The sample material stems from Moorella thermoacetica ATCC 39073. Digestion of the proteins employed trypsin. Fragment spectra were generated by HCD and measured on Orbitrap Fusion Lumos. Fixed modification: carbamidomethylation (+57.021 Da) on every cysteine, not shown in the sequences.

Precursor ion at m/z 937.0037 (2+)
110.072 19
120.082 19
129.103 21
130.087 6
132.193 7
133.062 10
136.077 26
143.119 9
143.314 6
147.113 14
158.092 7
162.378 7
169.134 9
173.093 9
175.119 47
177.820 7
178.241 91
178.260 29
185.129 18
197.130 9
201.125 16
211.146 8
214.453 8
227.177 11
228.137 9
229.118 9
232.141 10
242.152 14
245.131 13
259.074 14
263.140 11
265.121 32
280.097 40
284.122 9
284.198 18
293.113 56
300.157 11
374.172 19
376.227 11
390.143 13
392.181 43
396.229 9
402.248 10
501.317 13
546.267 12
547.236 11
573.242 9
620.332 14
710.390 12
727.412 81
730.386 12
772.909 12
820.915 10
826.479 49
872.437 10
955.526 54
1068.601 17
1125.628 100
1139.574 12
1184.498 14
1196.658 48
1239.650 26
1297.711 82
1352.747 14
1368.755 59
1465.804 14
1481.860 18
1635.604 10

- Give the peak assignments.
  imm(Y) = 136.077, y1-NH3 = 158.092, internal VP-CO = 169.134, internal AT = 173.093, y1 = 175.119, internal IA = 185.129, internal VP = 197.130, internal EV-CO = 201.125, internal VQ = 228.137, internal EV = 229.118, internal AGL = 242.152, internal YV = 263.140, a2 = 265.121, internal VIA = 284.198, b2 = 293.113, internal GLE = 300.157, b3-H2O = 374.172, b3 = 392.181, y3 = 402.248, y4 = 501.317, y6-NH3 = 710.390, y6 = 727.412, b7-H2O = 730.386, y7 = 826.479, y8 = 955.526, y9 = 1068.601, y10 = 1125.628, y11 = 1196.658, y12 = 1297.711, y13 = 1368.755, y14 = 1481.860

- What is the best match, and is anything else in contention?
  EYVIATAGLEVPEVQVR
Reliability: confident, 99%

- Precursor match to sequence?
  Expected m/z 937.0069; deviation -3.4 ppm.